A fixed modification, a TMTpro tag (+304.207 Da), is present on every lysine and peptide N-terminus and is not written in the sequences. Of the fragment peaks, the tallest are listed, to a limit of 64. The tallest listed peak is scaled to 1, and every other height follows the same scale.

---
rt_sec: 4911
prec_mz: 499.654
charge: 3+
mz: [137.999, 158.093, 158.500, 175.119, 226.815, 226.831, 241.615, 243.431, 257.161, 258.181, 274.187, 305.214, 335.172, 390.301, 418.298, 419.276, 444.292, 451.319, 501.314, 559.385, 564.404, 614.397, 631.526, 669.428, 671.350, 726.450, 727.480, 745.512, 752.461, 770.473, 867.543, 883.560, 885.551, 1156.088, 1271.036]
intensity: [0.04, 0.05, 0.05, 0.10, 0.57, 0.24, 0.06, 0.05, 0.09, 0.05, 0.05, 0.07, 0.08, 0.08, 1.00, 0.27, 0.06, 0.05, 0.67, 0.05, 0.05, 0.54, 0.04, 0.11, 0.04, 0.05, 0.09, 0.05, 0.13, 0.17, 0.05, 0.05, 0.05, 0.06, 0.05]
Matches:
#1 LPPGTIIGAVVR [very high]
Formula: C63[13C]7H122N16[15N]2O17 | Calculated monoisotopic mass: 1495.9411 Da | Matched intensity: 65% | Cleavages seen: 9 of 11 | Measured neutral mass: 1495.940 Da
Assigned peaks:
175.119: y1
274.187: y2
444.292: y4
501.314: y5
614.397: y6
727.480: y7
885.551: y9
418.298: b1
669.428: b4
770.473: b5
883.560: b6
158.093: y1-17
257.161: y2-17
867.543: y9-18
752.461: b5-18
390.301: a1
305.214: tag ion

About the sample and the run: The enzyme used for digestion was trypsin. These spectra were measured on Orbitrap Fusion Lumos.